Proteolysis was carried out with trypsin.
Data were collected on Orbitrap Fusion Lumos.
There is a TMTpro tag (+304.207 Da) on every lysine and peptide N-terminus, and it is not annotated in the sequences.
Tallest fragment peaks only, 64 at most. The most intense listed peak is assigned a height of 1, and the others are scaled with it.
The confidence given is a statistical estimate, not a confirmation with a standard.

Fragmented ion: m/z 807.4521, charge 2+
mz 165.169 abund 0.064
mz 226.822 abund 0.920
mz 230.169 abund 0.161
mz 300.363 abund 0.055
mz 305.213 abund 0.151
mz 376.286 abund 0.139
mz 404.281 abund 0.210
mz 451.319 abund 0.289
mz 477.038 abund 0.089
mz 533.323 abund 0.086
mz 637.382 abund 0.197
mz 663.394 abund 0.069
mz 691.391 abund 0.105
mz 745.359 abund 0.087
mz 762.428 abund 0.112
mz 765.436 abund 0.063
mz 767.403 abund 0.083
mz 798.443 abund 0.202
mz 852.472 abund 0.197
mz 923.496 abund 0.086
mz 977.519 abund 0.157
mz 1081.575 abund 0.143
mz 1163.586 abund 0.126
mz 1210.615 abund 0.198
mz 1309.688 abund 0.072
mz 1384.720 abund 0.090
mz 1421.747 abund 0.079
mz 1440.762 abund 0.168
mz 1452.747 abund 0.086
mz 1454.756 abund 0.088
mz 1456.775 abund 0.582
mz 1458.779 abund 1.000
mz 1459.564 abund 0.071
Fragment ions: 305.213 = cleaved tag; 376.286 = a1; 404.281 = b1; 451.319 = y1; 533.323 = b2; 637.382 = y3; 663.394 = a4; 691.391 = b4; 762.428 = b5; 765.436 = y4; 798.443 = precursor-H2O 2+; 852.472 = y5; 923.496 = y6; 977.519 = b7; 1081.575 = y8; 1163.586 = b9; 1210.615 = y9
Suggested sequence: VEGTASQGQ[+0.9840]K
Estimated confidence: 98%
Runners-up: none in contention